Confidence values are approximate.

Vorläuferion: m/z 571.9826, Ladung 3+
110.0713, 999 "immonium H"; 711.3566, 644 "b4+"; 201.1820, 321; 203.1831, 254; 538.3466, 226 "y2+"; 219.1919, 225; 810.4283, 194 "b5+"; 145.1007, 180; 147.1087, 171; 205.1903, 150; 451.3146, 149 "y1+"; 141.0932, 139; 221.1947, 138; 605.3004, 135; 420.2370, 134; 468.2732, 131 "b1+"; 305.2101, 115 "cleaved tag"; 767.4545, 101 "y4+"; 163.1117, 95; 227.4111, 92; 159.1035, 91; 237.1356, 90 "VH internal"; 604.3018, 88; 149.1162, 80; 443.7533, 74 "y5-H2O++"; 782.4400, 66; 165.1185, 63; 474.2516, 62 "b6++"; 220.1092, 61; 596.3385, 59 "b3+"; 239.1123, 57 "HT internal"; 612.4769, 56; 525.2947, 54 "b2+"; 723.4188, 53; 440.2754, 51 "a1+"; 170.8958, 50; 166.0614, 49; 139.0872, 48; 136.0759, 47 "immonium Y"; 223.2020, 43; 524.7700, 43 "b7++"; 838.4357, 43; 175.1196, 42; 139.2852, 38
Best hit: (itraq8)-YGADVHTQSK(itraq8)
Estimated confidence: 99%
Other candidates: none close
Modified residues: an iTRAQ 8-plex tag on the N-terminus and an iTRAQ 8-plex tag on K10
Formula: C61[13C]14H120N20[15N]2O23
Precursor error: -2.8 ppm
From protein: GA binding protein transcription factor subunit beta 1 (GABPB1, A0A452E2V4)
Location: 126-135
Precursor neutral mass: 1712.926 Da

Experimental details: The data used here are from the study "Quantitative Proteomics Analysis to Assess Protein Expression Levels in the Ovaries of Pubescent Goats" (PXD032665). Biological source: Capra hircus. The sample: strain: Anhui white goat; material: ovary; itraq mix: prepubertal and pubertal ovaries. The digestion used trypsin. MS instrument: Q Exactive HF.